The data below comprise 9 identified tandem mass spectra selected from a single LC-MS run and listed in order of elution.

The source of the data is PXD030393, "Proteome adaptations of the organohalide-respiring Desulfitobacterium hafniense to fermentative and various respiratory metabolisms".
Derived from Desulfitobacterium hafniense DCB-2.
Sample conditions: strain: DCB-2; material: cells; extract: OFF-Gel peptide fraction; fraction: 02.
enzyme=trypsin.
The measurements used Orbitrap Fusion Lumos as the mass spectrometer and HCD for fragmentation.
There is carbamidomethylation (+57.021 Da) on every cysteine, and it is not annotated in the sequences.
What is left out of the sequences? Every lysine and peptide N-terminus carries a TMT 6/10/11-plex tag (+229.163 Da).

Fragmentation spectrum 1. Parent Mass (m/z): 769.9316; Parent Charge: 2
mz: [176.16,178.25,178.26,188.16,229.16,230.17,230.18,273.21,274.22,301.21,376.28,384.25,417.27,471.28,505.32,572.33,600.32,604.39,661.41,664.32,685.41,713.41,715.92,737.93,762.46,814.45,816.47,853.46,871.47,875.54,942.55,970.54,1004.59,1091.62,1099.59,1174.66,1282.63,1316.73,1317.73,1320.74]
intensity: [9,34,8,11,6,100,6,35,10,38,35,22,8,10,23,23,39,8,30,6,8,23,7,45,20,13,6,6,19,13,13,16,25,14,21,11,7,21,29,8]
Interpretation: AM(ox)SELTGVEK
Confidence: 99%
Competing matches: none
Modifications: oxidation on M2; Molecular formula: C60[13C]8H117N13[15N]2O22S; Theoretical neutral mass: 1537.8427 Da; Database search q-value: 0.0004
Explained peaks:
376.28  y1
505.32  y2
604.39  y3
661.41  y4
762.46  y5
875.54  y6
1004.59  y7
1091.62  y8
301.21  b1
664.32  b4
1174.66  y9-CH4SO
384.25  b2-CH4SO
471.28  b3-CH4SO
600.32  b4-CH4SO
713.41  b5-CH4SO
814.45  b6-CH4SO
871.47  b7-CH4SO
970.54  b8-CH4SO
1099.59  b9-CH4SO
273.21  a1
737.93  precursor-CH4SO^2
230.17  intact tag

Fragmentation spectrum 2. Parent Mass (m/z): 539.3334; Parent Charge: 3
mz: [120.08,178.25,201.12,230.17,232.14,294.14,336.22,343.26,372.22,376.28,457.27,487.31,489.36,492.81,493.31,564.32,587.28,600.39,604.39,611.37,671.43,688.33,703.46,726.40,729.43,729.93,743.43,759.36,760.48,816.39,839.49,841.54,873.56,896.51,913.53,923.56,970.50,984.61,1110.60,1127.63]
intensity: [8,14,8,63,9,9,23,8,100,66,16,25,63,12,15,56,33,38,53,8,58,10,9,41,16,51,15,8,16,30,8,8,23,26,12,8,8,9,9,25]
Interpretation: IREDLGVDLK
Confidence: 99%
Competing matches: none
Modifications: only the fixed ones; Molecular formula: C66[13C]8H128N16[15N]2O21; Theoretical neutral mass: 1614.9711 Da; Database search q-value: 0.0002
Explained peaks:
376.28  y1
489.36  y2
604.39  y3
703.46  y4
760.48  y5
873.56  y6
343.26  b1
743.43  b4
372.22  b4^2
913.53  b6
457.27  b6^2
1127.63  b8
564.32  b8^2
611.37  b3-NH3
726.40  b4-NH3
839.49  b5-NH3
896.51  b6-NH3
1110.60  b8-NH3
230.17  intact tag

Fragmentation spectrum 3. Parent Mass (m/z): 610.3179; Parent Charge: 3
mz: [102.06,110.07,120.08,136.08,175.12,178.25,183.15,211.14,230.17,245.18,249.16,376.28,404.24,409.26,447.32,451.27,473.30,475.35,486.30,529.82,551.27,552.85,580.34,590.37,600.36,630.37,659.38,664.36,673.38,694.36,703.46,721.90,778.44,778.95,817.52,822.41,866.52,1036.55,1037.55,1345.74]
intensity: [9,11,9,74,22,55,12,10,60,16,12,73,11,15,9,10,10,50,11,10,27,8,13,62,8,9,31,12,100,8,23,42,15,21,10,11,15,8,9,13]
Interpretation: SSM(ox)LETLQQDYIR
Confidence: 99%
Competing matches: none
Modifications: oxidation on M3; Molecular formula: C75[13C]4H130N19[15N]O27S; Theoretical neutral mass: 1827.9240 Da; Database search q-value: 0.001
Explained peaks:
175.12  y1
451.27  y3
694.36  y5
822.41  y6
1036.55  y8
404.24  b2
551.27  b3
664.36  b4
600.36  b4-CH4SO
102.06  Imm-E
136.08  Imm-Y
230.17  intact tag
1037.55  y8+i

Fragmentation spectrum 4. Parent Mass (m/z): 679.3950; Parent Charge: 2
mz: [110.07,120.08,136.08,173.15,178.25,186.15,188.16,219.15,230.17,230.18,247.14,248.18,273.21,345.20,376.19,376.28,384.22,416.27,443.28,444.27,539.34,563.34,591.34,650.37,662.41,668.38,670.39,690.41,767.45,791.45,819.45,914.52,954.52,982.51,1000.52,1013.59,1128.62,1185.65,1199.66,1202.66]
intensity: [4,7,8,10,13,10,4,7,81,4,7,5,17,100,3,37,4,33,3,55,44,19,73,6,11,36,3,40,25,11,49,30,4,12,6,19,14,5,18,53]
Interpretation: DVFVEYK
Confidence: 99%
Competing matches: none
Modifications: only the fixed ones; Molecular formula: C59[13C]8H102N10[15N]2O17; Theoretical neutral mass: 1356.7695 Da; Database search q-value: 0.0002
Explained peaks:
376.28  y1
539.34  y2
668.38  y3
767.45  y4
914.52  y5
1013.59  y6
345.20  b1
444.27  b2
591.34  b3
690.41  b4
819.45  b5
982.51  b6
650.37  y3-H2O
416.27  a2
563.34  a3
662.41  a4
791.45  a5
954.52  a6
670.39  precursor-H2O^2
219.15  int(VF-CO)
247.14  int(VF)
376.19  int(FVE)
120.08  Imm-F
136.08  Imm-Y
230.17  intact tag

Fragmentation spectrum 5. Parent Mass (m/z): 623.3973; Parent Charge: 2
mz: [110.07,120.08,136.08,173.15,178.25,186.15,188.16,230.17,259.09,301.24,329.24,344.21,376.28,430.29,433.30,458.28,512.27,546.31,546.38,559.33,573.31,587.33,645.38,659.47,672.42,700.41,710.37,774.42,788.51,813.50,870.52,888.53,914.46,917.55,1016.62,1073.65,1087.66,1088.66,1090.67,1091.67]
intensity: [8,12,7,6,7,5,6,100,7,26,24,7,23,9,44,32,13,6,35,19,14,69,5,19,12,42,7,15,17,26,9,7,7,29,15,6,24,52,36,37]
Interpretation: VEEILGK
Confidence: 99%
Competing matches: none
Modifications: only the fixed ones; Molecular formula: C51[13C]8H102N10[15N]2O16; Theoretical neutral mass: 1244.7746 Da; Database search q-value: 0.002
Explained peaks:
376.28  y1
433.30  y2
546.38  y3
659.47  y4
788.51  y5
917.55  y6
329.24  b1
458.28  b2
587.33  b3
700.41  b4
813.50  b5
870.52  b6
301.24  a1
430.29  a2
559.33  a3
672.42  a4
259.09  int(EE)
230.17  intact tag

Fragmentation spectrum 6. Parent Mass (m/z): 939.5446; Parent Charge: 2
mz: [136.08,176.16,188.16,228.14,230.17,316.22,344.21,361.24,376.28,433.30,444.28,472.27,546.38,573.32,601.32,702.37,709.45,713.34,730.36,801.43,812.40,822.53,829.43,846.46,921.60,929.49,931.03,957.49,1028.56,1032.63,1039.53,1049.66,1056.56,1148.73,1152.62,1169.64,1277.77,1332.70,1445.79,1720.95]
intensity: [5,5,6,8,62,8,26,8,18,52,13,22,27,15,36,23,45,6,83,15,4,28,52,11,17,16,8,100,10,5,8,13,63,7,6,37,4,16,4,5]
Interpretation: NQEEVQVIYIGK
Confidence: 99%
Competing matches: none
Modifications: only the fixed ones; Molecular formula: C79[13C]8H142N18[15N]2O25; Theoretical neutral mass: 1877.0664 Da; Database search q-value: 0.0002
Explained peaks:
376.28  y1
433.30  y2
546.38  y3
709.45  y4
822.53  y5
921.60  y6
1049.66  y7
1148.73  y8
1277.77  y9
344.21  b1
472.27  b2
601.32  b3
730.36  b4
829.43  b5
957.49  b6
1056.56  b7
1169.64  b8
1332.70  b9
1445.79  b10
1032.63  y7-NH3
713.34  b4-NH3
812.40  b5-NH3
1039.53  b7-NH3
1152.62  b8-NH3
316.22  a1
444.28  a2
573.32  a3
702.37  a4
801.43  a5
929.49  a6
1028.56  a7
931.03  precursor-NH3^2
228.14  int(VQ)
136.08  Imm-Y
230.17  intact tag

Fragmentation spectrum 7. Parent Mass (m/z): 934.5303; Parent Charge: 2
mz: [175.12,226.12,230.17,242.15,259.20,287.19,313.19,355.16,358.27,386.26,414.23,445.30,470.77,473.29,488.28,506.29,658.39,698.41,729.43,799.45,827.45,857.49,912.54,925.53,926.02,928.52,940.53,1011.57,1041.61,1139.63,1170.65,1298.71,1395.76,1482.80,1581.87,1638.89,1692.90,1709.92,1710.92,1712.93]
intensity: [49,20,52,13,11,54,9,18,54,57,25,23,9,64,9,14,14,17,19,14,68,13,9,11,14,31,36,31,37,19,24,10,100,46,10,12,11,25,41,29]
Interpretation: GVSPQELAQAGLALER
Confidence: 99%
Competing matches: none
Modifications: only the fixed ones; Molecular formula: C78[13C]4H139N22[15N]O26; Theoretical neutral mass: 1867.0366 Da; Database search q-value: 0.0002
Explained peaks:
175.12  y1
488.28  y4
658.39  y6
729.43  y7
857.49  y8
928.52  y9
1041.61  y10
1170.65  y11
1298.71  y12
1395.76  y13
1482.80  y14
1581.87  y15
287.19  b1
386.26  b2
473.29  b3
698.41  b5
827.45  b6
940.53  b7
1011.57  b8
1139.63  b9
259.20  a1
358.27  a2
445.30  a3
799.45  a6
912.54  a7
925.53  precursor-H2O^2
926.02  precursor-NH3^2
226.12  int(PQ)
242.15  int(AGL)
313.19  int(LAQ)
355.16  int(PQE)
230.17  intact tag

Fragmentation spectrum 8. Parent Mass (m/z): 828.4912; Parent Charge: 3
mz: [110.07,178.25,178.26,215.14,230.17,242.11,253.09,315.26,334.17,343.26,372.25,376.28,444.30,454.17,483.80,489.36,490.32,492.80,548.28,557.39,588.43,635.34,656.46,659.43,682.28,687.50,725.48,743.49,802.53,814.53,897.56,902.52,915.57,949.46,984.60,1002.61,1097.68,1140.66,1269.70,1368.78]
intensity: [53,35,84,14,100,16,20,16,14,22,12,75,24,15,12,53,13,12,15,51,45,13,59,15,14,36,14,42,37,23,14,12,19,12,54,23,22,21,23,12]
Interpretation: ITLVSATSIVEGGSHDVVLK
Confidence: 99%
Competing matches: none
Modifications: only the fixed ones; Molecular formula: C105[13C]8H193N25[15N]2O34; Theoretical neutral mass: 2482.4412 Da; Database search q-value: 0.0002
Explained peaks:
376.28  y1
489.36  y2
588.43  y3
687.50  y4
802.53  y5
1140.66  y9
1269.70  y10
1368.78  y11
343.26  b1
444.30  b2
557.39  b3
656.46  b4
743.49  b5
814.53  b6
915.57  b7
1002.61  b8
725.48  b5-H2O
897.56  b7-H2O
984.60  b8-H2O
1097.68  b9-H2O
315.26  a1
215.14  int(TL)
253.09  int(HD)
110.07  Imm-H
230.17  intact tag

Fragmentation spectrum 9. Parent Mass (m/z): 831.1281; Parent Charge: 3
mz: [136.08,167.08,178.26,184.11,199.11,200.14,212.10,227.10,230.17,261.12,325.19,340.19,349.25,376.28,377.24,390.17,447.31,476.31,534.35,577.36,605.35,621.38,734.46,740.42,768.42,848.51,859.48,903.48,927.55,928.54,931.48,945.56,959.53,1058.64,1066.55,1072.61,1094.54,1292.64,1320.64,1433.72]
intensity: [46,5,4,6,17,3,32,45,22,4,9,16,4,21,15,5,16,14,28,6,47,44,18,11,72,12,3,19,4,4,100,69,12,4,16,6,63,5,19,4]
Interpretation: FVEYYYPELLPNLSSAK
Confidence: 99%
Competing matches: none
Modifications: only the fixed ones; Molecular formula: C114[13C]8H181N21[15N]2O32; Theoretical neutral mass: 2490.3452 Da; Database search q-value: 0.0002
Explained peaks:
376.28  y1
447.31  y2
534.35  y3
621.38  y4
734.46  y5
848.51  y6
945.56  y7
1058.64  y8
377.24  b1
476.31  b2
605.35  b3
768.42  b4
931.48  b5
1094.54  b6
1320.64  b8
1433.72  b9
927.55  y7-H2O
928.54  y7-NH3
349.25  a1
577.36  a3
740.42  a4
903.48  a5
1066.55  a6
1292.64  a8
184.11  int(PN-CO)
199.11  int(PE-CO)
212.10  int(PN)
227.10  int(PE)
261.12  int(YP)
325.19  int(LPN)
340.19  int(PEL)
390.17  int(YPE)
136.08  Imm-Y
230.17  intact tag